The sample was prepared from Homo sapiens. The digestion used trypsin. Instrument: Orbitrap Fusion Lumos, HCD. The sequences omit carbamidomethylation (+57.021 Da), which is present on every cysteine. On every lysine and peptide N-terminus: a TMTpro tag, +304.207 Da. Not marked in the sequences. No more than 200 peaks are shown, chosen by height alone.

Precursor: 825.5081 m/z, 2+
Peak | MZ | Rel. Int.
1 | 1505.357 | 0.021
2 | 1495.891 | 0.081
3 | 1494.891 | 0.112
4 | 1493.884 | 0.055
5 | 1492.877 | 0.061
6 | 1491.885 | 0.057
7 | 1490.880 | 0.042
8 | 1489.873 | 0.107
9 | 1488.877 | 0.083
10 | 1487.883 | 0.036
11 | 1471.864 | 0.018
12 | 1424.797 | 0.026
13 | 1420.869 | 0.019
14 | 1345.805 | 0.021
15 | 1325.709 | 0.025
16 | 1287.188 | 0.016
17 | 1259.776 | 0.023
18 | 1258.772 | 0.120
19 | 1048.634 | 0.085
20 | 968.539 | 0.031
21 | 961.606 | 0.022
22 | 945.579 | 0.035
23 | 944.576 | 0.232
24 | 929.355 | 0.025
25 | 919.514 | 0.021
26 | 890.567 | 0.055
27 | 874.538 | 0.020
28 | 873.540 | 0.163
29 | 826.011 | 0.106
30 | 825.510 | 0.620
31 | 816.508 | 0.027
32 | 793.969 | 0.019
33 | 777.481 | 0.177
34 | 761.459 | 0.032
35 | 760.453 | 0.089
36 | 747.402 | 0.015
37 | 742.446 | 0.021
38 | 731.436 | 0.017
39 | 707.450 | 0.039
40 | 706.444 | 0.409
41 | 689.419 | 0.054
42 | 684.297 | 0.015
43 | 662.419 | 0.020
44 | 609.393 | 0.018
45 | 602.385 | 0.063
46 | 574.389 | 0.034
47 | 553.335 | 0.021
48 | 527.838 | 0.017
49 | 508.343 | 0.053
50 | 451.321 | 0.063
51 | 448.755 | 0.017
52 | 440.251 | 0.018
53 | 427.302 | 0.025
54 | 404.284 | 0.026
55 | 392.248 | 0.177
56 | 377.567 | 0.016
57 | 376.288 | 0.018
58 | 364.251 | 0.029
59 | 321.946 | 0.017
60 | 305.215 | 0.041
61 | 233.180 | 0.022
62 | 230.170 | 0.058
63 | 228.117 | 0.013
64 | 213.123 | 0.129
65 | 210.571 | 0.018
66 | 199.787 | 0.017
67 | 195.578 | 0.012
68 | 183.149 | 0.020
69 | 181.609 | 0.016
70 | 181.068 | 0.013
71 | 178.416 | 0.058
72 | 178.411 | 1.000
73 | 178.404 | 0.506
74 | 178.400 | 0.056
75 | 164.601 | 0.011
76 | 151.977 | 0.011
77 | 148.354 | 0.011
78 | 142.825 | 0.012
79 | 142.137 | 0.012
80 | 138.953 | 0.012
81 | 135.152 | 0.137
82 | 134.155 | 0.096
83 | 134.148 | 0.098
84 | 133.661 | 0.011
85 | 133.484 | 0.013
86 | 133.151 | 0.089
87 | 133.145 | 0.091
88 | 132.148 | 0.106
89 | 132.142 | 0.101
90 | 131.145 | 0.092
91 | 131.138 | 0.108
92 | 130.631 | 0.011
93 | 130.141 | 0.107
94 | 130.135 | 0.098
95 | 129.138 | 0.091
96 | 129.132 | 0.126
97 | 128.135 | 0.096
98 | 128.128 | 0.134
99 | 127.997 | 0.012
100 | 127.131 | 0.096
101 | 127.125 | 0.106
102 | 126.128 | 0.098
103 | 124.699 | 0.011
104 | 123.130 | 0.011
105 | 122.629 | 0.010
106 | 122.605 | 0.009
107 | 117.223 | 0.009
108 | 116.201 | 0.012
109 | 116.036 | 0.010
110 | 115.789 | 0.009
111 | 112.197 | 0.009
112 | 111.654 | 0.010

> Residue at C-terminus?
Lysine, symbol K.

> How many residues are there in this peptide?
Length: 11 residues.

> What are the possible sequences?
SPISALAPTGK (0.99)

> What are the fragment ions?
| m/z | ion |
|---|---|
| 126.13 | reporter ion |
| 127.13 | reporter ion |
| 127.13 | reporter ion |
| 128.13 | reporter ion |
| 128.14 | reporter ion |
| 129.13 | reporter ion |
| 129.14 | reporter ion |
| 130.14 | reporter ion |
| 130.14 | reporter ion |
| 131.14 | reporter ion |
| 131.15 | reporter ion |
| 132.14 | reporter ion |
| 132.15 | reporter ion |
| 133.15 | reporter ion |
| 133.15 | reporter ion |
| 134.15 | reporter ion |
| 134.16 | reporter ion |
| 135.15 | reporter ion |
| 305.22 | tag ion |
| 364.25 | a1 |
| 392.25 | b1 |
| 451.32 | y1 |
| 508.34 | y2 |
| 553.34 | int(PISALA) |
| 574.39 | a3 |
| 602.39 | b3 |
| 609.39 | y3 |
| 689.42 | b4 |
| 706.44 | y4 |
| 707.45 | y4 iso1 |
| 742.45 | b5-H2O |
| 760.45 | b5 |
| 761.46 | b5 iso1 |
| 777.48 | y5 |
| 816.51 | parent-H2O++ |
| 825.51 | parent++ |
| 826.01 | parent++ iso1 |
| 873.54 | b6 |
| 874.54 | b6 iso1 |
| 890.57 | y6 |
| 944.58 | b7 |
| 945.58 | b7 iso1 |
| 961.61 | y7 |
| 1048.63 | y8 |
| 1258.77 | y10 |
| 1259.78 | y10 iso1 |

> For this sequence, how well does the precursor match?
Taking 825.5077 as the calculated m/z, the error equals +0.5 ppm.